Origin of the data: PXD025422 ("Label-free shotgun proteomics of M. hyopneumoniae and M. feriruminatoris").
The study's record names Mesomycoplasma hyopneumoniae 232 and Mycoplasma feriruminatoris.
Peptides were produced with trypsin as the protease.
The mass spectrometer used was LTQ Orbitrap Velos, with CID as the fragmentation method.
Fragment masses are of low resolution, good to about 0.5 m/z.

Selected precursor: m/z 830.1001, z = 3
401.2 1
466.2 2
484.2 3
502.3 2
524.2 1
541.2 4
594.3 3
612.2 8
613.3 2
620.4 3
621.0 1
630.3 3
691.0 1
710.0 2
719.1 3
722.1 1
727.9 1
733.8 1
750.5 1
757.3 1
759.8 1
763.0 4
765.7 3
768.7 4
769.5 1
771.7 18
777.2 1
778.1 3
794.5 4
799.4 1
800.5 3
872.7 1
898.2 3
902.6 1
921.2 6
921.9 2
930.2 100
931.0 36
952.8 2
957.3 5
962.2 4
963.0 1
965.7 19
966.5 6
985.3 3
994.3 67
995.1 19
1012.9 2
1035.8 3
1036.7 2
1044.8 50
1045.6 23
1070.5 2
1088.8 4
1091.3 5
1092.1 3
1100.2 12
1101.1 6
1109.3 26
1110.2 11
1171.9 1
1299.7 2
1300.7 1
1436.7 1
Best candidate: ASIETGAPILVHTQLGTM[Oxidation]AYEAAK
Est. probability: 99%
PTMs: oxidation on M18
Precursor mass error: +4.2 ppm
Backbone bonds with an ion: 8 of 23
Protein match: Phosphotriesterase-related protein (mhp389, Q600R5)
Location: 173-196
Protein's organism: Mesomycoplasma hyopneumoniae
Fragment assignments:
- 957.3: y9+
- 1436.7: y13+
- 719.1: y13++
- 768.7: y14++
- 930.2: y17++
- 965.7: y18++
- 994.3: y19++
- 1044.8: y20++
- 1109.3: y21++
- 630.3: b7+
- 771.7: y22-H2O+++
- 484.2: b5-H2O+
- 541.2: b6-H2O+
- 612.2: b7-H2O+
- 1100.2: y21-H2O++ or b21++
- 613.3: b7-H2O+ M+1